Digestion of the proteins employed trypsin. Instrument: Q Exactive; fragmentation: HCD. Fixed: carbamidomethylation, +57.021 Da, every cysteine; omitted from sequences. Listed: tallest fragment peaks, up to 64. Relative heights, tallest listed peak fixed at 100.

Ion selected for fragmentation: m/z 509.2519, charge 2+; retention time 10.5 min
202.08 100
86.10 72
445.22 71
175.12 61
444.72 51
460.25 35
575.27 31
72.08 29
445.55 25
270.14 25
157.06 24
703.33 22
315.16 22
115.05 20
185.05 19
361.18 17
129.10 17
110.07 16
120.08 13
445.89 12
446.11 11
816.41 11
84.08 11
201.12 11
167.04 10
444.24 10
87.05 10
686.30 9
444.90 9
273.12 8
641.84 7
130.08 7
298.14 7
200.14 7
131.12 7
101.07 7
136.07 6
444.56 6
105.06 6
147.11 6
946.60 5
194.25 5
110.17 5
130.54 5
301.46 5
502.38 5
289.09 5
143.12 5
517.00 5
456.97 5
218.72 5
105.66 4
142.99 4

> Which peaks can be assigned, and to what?
175.12 y1 +R
361.18 y3 +AD
460.25 y4 +V
575.27 y5 +D
703.33 y6 +Q
816.41 y7 +L
202.08 b2 +SN
315.16 b3 +L
273.12 y2-NH3
686.30 y6-NH3
185.05 b2-NH3
298.14 b3-NH3
72.08 imm V
86.10 imm L/I
87.05 imm N
101.07 imm Q

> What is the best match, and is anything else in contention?
SNLQDVADR
Confidence: 99%

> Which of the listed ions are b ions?
b2 and b3.

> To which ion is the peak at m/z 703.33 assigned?
That peak, m/z 703.33, is y6: the last 6 residues (QDVADR), charge 1+.

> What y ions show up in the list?
y1, y3, y4, y5, y6 and y7.